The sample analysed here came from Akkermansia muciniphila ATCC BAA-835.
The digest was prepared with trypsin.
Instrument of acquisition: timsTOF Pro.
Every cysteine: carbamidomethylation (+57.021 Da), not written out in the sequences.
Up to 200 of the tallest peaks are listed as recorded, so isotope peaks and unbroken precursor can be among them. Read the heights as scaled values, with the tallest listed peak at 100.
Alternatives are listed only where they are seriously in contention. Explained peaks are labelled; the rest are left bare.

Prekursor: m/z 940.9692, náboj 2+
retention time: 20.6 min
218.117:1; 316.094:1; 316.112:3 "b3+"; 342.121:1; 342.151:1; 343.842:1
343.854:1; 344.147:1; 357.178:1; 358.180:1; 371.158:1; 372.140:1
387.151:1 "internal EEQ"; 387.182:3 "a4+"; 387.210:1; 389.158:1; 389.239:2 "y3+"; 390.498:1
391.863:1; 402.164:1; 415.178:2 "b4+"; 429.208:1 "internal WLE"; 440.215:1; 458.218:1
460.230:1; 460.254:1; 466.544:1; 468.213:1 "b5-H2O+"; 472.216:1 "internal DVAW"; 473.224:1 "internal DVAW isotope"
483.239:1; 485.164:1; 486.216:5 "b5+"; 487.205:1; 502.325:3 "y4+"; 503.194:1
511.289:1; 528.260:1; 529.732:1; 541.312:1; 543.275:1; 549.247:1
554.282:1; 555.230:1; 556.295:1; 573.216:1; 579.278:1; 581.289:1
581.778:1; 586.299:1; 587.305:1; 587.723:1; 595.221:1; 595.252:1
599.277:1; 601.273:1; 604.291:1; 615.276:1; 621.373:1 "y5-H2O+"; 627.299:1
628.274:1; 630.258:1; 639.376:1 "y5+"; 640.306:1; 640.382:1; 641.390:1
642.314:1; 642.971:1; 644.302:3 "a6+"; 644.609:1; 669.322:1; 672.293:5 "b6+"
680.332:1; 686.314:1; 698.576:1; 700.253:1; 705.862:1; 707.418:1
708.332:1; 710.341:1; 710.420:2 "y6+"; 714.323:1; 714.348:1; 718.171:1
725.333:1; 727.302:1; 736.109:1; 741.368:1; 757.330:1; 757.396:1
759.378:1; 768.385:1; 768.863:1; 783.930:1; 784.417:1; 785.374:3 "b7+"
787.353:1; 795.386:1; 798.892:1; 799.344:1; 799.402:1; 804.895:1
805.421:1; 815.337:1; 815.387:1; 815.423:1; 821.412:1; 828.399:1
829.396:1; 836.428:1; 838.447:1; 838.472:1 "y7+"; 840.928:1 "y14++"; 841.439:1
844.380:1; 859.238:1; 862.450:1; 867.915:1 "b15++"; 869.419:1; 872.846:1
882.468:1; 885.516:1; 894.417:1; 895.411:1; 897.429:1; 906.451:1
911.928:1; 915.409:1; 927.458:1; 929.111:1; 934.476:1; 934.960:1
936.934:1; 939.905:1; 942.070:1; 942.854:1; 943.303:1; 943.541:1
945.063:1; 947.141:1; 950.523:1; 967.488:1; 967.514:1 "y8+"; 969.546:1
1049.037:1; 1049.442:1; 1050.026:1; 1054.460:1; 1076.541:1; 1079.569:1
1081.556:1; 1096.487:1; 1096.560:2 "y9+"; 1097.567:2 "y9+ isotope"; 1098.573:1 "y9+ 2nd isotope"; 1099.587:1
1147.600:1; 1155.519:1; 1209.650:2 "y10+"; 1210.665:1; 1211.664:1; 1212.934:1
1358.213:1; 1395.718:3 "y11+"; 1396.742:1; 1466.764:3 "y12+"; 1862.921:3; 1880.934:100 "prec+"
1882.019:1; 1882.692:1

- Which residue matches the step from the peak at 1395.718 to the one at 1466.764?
  Subtraction gives 71.046, which matches the residue mass of alanine (A) (71.037).

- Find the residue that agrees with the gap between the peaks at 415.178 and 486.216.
  The spacing of 71.038 matches alanine (A), whose residue mass is 71.037.

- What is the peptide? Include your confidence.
  AEDVAWLEEQAHLLEK
Probability correct: 0.99
Runners-up: -

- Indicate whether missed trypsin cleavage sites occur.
  The peptide contains none.